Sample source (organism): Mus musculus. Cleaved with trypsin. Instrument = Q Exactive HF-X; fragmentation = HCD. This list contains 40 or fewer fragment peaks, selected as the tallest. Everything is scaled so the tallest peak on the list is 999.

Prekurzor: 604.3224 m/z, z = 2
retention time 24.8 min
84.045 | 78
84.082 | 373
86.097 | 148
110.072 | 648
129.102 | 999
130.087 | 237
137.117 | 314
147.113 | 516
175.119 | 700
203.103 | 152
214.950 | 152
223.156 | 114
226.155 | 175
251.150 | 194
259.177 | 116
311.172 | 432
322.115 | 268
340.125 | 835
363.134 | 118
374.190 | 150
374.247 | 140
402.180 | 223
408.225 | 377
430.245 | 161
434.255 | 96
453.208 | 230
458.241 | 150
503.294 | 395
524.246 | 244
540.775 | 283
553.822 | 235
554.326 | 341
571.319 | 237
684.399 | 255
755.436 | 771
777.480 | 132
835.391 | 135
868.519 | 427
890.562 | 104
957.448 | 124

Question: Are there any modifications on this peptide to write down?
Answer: Negative.

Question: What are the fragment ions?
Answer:
340.125,b3
755.436,y6
175.119,y1
110.072,H immonium
868.519,y7
503.294,y8(2+)
84.082,K-17 immonium
322.115,b3-18
684.399,y5
524.246,b5
571.319,y4
453.208,b4
251.150,int(HL)
86.097,L/I immonium
223.156,int(HL-28)
434.255,y3

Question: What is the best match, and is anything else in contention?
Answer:
#1 SDHLALHMKR	high

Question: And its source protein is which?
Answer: Krueppel-like factor 1 (Klf1, P46099), residues 347 to 356; it is shared, with other genes numbering 5.

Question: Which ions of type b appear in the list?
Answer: b3, b4 and b5.

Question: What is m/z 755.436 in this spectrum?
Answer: The ion y6 gives the peak at m/z 755.436; it corresponds to the last 6 residues (ALHMKR), charge 1+.

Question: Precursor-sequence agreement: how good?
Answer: m/z (calc) = 604.3219; error = +0.9 ppm.